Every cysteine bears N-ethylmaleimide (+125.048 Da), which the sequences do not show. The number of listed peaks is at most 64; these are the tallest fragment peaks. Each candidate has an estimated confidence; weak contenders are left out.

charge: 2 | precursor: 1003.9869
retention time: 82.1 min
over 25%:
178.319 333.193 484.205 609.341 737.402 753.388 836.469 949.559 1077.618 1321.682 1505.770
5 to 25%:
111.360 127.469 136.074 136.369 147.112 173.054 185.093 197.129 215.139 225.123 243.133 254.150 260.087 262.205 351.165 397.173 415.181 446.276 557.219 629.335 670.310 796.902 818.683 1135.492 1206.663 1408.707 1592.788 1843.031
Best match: ELGDSPSDEQIVQYIWK
Confidence in the match: 0.99
Modifications: none
Elemental formula: C90H135N21O31
Mass error: -2.0 ppm
Bond coverage: 14 of 16
Residues the ladder does not order: E1-L2, G3-D4
Assigned peaks:
136.07 Imm-Y
147.11 y1
173.05 int GD
185.09 int SP
215.14 a2
225.12 b2-18
243.13 b2
260.09 int GDS
333.19 y2
397.17 b4-18
415.18 b4
446.28 y3
484.21 b5-18
557.22 int PSDEQ
609.34 y4
670.31 int PSDEQI
737.40 y5
753.39 y12^2
796.90 y13^2
836.47 y6
949.56 y7
1077.62 y8
1206.66 y9
1321.68 y10
1408.71 y11
1505.77 y12
1592.79 y13

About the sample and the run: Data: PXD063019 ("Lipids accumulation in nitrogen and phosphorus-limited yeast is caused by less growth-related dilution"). Organisms in this study: Yarrowia lipolytica and Rhodotorula toruloides. Recorded for this sample: strain: IFO0880; material: cells; method: label-free data-dependent acquisition, Orbitrap Fusion Lumos. For digestion, trypsin was used. Which fragmentation method? HCD.